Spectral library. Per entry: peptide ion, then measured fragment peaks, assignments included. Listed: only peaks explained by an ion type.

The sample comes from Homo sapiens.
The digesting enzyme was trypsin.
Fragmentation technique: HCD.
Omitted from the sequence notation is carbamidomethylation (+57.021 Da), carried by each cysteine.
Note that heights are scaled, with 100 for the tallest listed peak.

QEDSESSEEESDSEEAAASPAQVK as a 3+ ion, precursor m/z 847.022
{700.3979, 100} [y7] {542.3293, 92} [y5] {629.3607, 88} [y6] {771.4343, 83} [y8]
{842.4731, 62} [y9] {971.5148, 34} [y10] {1021.3608, 32} [b9] {1150.4034, 24} [b10]
{892.3205, 22} [b8] {659.2185, 21} [b6-NH3] {589.2095, 19} [b5] {259.0917, 19} [internal EE]
{1352.4668, 18} [b12] {199.0715, 18} [internal SE-H2O] {297.1553, 15} [internal PAQ] {874.3063, 14} [b8-H2O]
{676.2410, 14} [b6] {241.0822, 13} [b2-NH3] {217.0820, 13} [internal SE] {571.1981, 13} [b5-H2O]
{246.1802, 12} [y2] {346.1244, 12} [internal SEE] {1100.5618, 11} [y11] {374.2390, 10} [y3]
{875.2977, 9} [b8-NH3] {572.1871, 9} [b5-NH3] {443.1403, 9} [b4-NH3] {314.0986, 8} [internal EDS-H2O]
{461.1477, 7} [internal EDSE] {332.1079, 6} [internal EDS] {682.3897, 6} [y7-H2O] {419.1413, 5} [internal DSES]
{396.2222, 5} [internal PAQV] {328.1116, 5} [internal SEE-H2O] {745.2578, 5} [b7-H2O] {1335.4479, 5} [b12-H2O isotope]
{1132.3878, 5} [b10-H2O] {1334.4468, 5} [b12-H2O] {1003.3502, 4} [b9-H2O]
P(correct): 99%

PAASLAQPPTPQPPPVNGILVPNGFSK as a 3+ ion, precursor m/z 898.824
{768.9287, 100} [y15++ isotope] {768.4296, 96} [y15++] {639.3438, 59} [b7] {649.3279, 58} [y6]
{521.2704, 58} [internal PPTPQ] {1029.0608, 54} [y20++ isotope] {1159.6073, 40} [b12] {1028.5637, 39} [y20++]
{719.9036, 25} [y14++] {861.4775, 15} [y8] {934.4959, 15} [b10] {621.3336, 15} [b7-H2O]
{493.2751, 15} [b6-H2O] {511.2856, 13} [b6] {226.1178, 11} [internal QP] {1535.8512, 11} [y15]
{748.3939, 10} [y7] {1438.8007, 10} [y14] {1341.7477, 9} [y13] {240.1334, 9} [b3]
{440.2488, 9} [b5] {1031.5806, 8} [y10] {422.2392, 8} [b5-H2O] {391.2328, 8} [internal PPPV]
{759.9199, 8} [y15-NH3++] {1145.6272, 8} [y11] {296.1592, 7} [internal PPT] {632.3032, 7} [y6-NH3]
{327.1647, 7} [b4] {438.2348, 7} [y4] {736.3930, 6} [b8] {234.1441, 6} [y2]
{1142.5895, 6} [b12-NH3] {505.2766, 5} [internal PPPVN] {1141.5966, 5} [b12-H2O] {410.2386, 5} [internal LAQP]
{1020.0511, 5} [y20-NH3++] {309.1549, 4} [b4-H2O] {611.3489, 4} [a7] {631.3167, 4} [y6-H2O]
{671.3760, 4} [y13++] {195.1121, 4} [internal PP] {169.0967, 4} [b2] {916.4852, 4} [b10-H2O]
{412.2547, 3} [a5] {562.2979, 3} [internal PPPVNG]
P(correct): 99%

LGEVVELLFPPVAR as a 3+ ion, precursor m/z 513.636
{539.3284, 100} [y5] {120.0807, 80} [immonium F] {270.1677, 52} [y5++] {442.2760, 48} [y4]
{686.3972, 36} [y6] {627.3315, 18} [b6] {740.4165, 14} [b7] {175.1185, 11} [y1]
{221.6417, 10} [y4++] {399.2231, 8} [b4] {799.4823, 7} [y7] {300.1547, 6} [b3]
{342.2010, 6} [internal VEL] {286.1394, 6} [internal GEV] {522.3032, 6} [y5-NH3] {229.1171, 5} [internal EV]
{217.1335, 5} [internal FP-CO] {171.1120, 5} [b2] {712.4227, 4} [a7] {243.1325, 4} [internal EL]
{245.1279, 4} [internal FP] {455.2849, 3} [internal VELL] {187.0701, 3} [internal GE] {425.2472, 3} [y4-NH3]
{197.1278, 3} [internal PV] {343.7004, 3} [y6++] {599.3342, 3} [a6] {294.1801, 3} [internal PPV]
{385.2058, 3} [internal GEVV] {102.0549, 3} [immonium E] {356.2155, 3} [internal ELL] {328.1857, 3} [internal EVV]
{345.2236, 3} [y3] {199.1796, 3} [internal LL-CO] {199.1427, 2} [internal VV] {722.4006, 2} [b7-H2O]
{498.2883, 2} [b5] {201.1223, 2} [internal EV-CO] {609.3173, 2} [b6-H2O] {227.1735, 2} [internal LL]
{246.1553, 2} [y2] {365.2196, 2} [internal PPVA] {371.2276, 2} [a4] {169.1333, 1} [internal PV-CO]
{611.3748, 1} [y11-H2O++]
P(correct): 99%

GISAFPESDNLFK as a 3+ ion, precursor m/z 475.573
{120.0807, 100} [immonium F] {143.1176, 92} [a2] {723.3632, 30} [y6] {949.4594, 30} [y8]
{171.1124, 19} [b2] {147.1124, 15} [y1] {102.0550, 13} [immonium E] {227.1016, 13} [internal PE]
{159.0762, 12} [internal SA] {294.1807, 12} [y2] {129.1020, 12} [y1-H2O] {852.4094, 12} [y7]
{199.1075, 10} [internal PE-CO] {466.2290, 8} [y8-H2O++] {311.1709, 7} [b4-H2O] {131.0812, 7} [internal SA-CO]
{521.3071, 7} [y4] {130.0860, 7} [y1-NH3] {240.1337, 7} [b3-H2O] {548.7672, 6} [y9++]
{834.3892, 5} [y7-H2O] {201.1222, 5} [internal IS] {306.1432, 5} [internal SAF] {173.1279, 3} [internal IS-CO]
{258.1433, 3} [b3] {429.1625, 2} [internal PESD] {636.3366, 2} [y5] {430.1924, 2} [internal SDNL]
P(correct): 99%

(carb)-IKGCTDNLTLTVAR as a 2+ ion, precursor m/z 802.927
{1320.6591, 100} [y12] {129.1024, 68} [a1] {660.4048, 68} [y6] {887.5334, 64} [y8]
{1103.6062, 58} [y10] {1002.5585, 46} [y9] {446.2728, 36} [y4] {175.1191, 36} [y1]
{559.3570, 33} [y5] {285.1923, 33} [b2] {773.4897, 30} [y7] {268.1657, 27} [b2-NH3]
{246.1563, 25} [y2] {345.2250, 18} [y3] {229.1297, 18} [y2-NH3] {342.2137, 16} [b3]
{133.0432, 15} [immonium C(cam)] {325.1871, 14} [b3-NH3] {1263.6392, 13} [y11] {218.0595, 10} [internal GC]
{1303.6384, 7} [y12-NH3] {215.1390, 6} [internal LT] {1302.6499, 6} [y12-H2O] {870.5042, 6} [y8-NH3]
{190.0647, 5} [internal GC-CO]
P(correct): 98%